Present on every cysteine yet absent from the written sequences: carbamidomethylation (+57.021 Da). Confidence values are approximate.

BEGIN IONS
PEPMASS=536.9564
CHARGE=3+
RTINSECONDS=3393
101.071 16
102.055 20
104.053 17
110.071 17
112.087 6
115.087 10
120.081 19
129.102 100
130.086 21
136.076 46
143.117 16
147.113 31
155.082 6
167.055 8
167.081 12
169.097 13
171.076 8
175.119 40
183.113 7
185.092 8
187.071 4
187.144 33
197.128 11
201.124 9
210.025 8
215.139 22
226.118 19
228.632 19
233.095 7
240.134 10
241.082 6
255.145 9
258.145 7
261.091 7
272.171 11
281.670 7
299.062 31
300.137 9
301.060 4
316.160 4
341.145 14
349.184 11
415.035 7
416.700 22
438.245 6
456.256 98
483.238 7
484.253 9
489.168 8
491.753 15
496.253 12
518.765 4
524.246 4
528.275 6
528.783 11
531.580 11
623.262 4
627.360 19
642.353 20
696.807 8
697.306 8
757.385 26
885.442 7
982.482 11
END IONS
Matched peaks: y1 +R 175.12, y2 +P 272.17, y4 +PS 456.26, y4^2+ 228.63, y6 +SV 642.35, y7 +D 757.39, y8 +Q 885.44, y9 +P 982.48, y9^2+ 491.75, b6 627.36, b9^2+ +PQD 484.25, y2-17 255.15, y4-18 438.25, y9-17^2+ 483.24, b2-17 183.11, b10-18^2+ 518.77, int PAM 300.14, int PQD 341.15, imm Q 101.07, imm M 104.05, imm R-17 112.09
First choice: KAKPAMPQDSVPSPR [0.99]
PTMs: none | Molecular formula: C69H117N21O21S | Protein: ATP-citrate synthase (ACLY, P53396) | Location: 469-483 | Residues the ladder does not order: K1-M6, S10-V11, P12-S13

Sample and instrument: Species: Homo sapiens. Sample details: strain: primary erythroid progenitor (CFU-E) cells; material: whole cell lysate; clinical group: healthy donor; treatment: unstimulated, growth factor deprived; method: label-free LC-MS/MS, Q Exactive. Protease for the digest: trypsin. These are HCD spectra.